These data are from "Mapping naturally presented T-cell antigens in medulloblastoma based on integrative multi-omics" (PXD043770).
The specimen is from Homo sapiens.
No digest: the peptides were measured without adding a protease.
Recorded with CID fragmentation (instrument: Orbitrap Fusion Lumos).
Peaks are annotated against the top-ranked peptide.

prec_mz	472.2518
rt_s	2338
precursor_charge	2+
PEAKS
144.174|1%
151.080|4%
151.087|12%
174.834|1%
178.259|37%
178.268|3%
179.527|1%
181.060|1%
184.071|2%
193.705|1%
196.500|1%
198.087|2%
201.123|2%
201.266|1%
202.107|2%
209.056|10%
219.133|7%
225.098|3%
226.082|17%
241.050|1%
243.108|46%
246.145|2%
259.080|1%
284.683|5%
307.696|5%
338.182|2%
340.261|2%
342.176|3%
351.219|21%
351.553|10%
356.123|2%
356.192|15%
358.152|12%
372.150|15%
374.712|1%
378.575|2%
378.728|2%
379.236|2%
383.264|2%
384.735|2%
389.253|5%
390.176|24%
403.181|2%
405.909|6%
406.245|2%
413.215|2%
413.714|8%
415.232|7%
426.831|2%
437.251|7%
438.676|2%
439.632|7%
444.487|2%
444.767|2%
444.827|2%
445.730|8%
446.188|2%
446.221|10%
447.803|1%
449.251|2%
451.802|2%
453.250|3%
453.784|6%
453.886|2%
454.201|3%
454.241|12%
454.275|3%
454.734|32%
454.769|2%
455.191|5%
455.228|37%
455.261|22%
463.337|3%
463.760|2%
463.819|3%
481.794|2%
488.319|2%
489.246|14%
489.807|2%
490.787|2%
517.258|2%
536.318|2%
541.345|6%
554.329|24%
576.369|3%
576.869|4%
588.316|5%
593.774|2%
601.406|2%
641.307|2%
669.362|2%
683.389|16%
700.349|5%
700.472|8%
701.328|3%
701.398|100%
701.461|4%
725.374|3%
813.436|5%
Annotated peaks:
201.123 → y2-H2O
219.133 → y2
225.098 → b2-H2O
226.082 → b2-NH3
243.108 → b2
338.182 → y3-H2O
356.192 → y3
390.176 → b3
413.714 → b7++
415.232 → y7++
437.251 → y4-H2O
455.261 → y4
489.246 → b4
536.318 → y5-H2O
554.329 → y5
588.316 → b5
683.389 → y6-H2O
701.398 → y6
725.374 → b6
Candidate sequences:
#1 NQFVVHTV (confidence 99%)
Mods: none; Calculated mass: 942.4923 Da; Bond coverage: 7 of 7; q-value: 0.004